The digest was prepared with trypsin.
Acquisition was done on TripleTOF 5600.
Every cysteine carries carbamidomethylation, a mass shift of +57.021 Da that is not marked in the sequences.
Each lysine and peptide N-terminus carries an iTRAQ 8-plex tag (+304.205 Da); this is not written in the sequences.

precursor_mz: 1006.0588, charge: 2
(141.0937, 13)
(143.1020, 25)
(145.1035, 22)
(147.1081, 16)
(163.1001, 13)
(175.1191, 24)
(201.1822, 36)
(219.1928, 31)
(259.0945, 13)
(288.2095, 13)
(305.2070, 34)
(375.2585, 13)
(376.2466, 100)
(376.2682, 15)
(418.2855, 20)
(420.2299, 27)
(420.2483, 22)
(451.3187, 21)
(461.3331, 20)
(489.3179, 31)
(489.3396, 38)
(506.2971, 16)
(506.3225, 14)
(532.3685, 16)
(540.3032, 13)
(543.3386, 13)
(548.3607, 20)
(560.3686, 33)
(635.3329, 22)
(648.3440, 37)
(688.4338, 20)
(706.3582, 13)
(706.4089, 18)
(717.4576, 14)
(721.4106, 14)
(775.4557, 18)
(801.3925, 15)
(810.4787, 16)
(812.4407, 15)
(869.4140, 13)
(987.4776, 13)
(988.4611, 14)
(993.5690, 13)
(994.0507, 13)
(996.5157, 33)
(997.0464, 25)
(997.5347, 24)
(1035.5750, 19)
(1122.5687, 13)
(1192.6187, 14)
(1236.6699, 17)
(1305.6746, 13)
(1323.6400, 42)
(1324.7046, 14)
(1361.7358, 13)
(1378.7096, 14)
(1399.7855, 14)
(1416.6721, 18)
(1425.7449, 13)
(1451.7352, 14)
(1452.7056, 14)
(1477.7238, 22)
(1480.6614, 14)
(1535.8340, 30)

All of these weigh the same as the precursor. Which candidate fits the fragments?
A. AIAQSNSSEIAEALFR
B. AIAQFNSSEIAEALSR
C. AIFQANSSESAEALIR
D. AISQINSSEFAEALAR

AIAQSNSSEIAEALFR, listed as A. Matches among the b and y ions: 11 for A, 7 for B, 3 for C and 3 for D.

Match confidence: 99%
Assigned peaks:
175.12 → y1
376.25 → b1
461.33 → a2
489.34 → b2
532.37 → a3
560.37 → b3
688.43 → b4
775.46 → b5
997.05 → parent-H2O++
997.53 → parent-NH3++
1122.57 → y10
1192.62 → b9
1305.67 → b10
1323.64 → y12
1451.74 → y13